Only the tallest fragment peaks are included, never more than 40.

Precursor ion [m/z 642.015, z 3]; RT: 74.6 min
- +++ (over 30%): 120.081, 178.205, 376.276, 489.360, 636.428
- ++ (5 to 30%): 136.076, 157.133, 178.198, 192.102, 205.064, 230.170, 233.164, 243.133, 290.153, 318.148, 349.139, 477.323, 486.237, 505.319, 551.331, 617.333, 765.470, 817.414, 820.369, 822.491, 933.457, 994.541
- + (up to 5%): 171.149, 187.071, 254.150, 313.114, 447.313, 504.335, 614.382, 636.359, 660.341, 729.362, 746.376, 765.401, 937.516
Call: M[+15.9949]GISVLEALGDGEFIK[+229.1629]
Reliability: 0.99
Formula: C83[13C]4H143N18[15N]O27S
Calculated monoisotopic mass: 1923.0226 Da
Explained intensity: 66%
Bonds covered: 12 of 15
Source protein: Phosphoenolpyruvate carboxykinase, cytosolic [GTP] (Pck1, Q9Z2V4)
Location: 176-191
Species: Mus musculus
Observed mass: 1923.023 Da
Order taken from the database: M1-G2, S4-L6
Peak labels: immonium F at 120.081 | int GE at 187.071 | b2 at 205.064 | intact tag at 230.170 | int LE at 243.133 | b3-CH4SO at 254.150 | a3 at 290.153 | b3 at 318.148 | y1 at 376.276 | b5-H2O at 486.237 | y2 at 489.360 | b6 at 617.333 | y3 at 636.428 | b7 at 746.376 | y4 at 765.470 | b8 at 817.414 | y5 at 822.491 | y6 at 937.516 | y7 at 994.541

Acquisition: The sample was prepared from Mus musculus. Experimental condition: run type: fraction series; material: liver; genotype: Hlcs floxed; time: 24 h fasted; tmt mix: eGFP-injected control and iCre-injected Hlcs liver knockout; fraction: 13. Enzymatic digestion was performed using trypsin. Acquisition details: instrument Orbitrap Fusion Lumos, fragmentation HCD.